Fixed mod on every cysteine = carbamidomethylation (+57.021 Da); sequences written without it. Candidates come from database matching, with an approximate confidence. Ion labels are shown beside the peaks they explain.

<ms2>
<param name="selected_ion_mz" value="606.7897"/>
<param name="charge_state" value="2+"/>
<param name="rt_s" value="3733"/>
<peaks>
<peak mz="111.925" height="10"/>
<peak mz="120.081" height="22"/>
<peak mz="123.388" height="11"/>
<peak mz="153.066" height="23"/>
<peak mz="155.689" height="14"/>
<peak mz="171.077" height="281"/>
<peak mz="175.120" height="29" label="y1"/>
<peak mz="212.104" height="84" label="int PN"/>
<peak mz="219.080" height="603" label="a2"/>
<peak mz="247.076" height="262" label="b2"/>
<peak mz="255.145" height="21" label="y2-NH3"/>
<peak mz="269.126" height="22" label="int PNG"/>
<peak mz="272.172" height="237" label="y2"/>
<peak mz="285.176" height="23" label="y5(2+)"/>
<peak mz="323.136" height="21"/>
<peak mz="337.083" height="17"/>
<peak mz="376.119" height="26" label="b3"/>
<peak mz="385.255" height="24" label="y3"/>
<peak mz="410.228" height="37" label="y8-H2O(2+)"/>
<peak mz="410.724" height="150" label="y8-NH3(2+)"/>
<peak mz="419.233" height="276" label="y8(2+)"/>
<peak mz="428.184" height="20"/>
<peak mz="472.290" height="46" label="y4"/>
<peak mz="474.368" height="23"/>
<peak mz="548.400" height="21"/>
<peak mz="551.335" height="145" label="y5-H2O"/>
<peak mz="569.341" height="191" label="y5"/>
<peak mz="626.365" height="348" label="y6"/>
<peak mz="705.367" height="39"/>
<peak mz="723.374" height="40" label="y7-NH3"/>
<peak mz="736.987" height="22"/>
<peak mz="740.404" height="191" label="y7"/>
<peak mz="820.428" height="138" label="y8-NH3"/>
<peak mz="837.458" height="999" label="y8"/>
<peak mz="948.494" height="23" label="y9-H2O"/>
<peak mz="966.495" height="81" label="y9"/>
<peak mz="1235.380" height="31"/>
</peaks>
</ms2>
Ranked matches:
* DMEPNGPSLPR, confident
Elemental formula: C50H81N15O18S
Mass error: +3.6 ppm
Bond coverage: 9 of 10
Protein match: Oxysterol-binding protein-related protein 5 (OSBPL5, Q9H0X9)
Protein's organism: Homo sapiens
Order not fixed by the main ion series: D1-M2

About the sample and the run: The sample analysed here came from Homo sapiens. Proteins were proteolysed with trypsin. Fragmentation = HCD.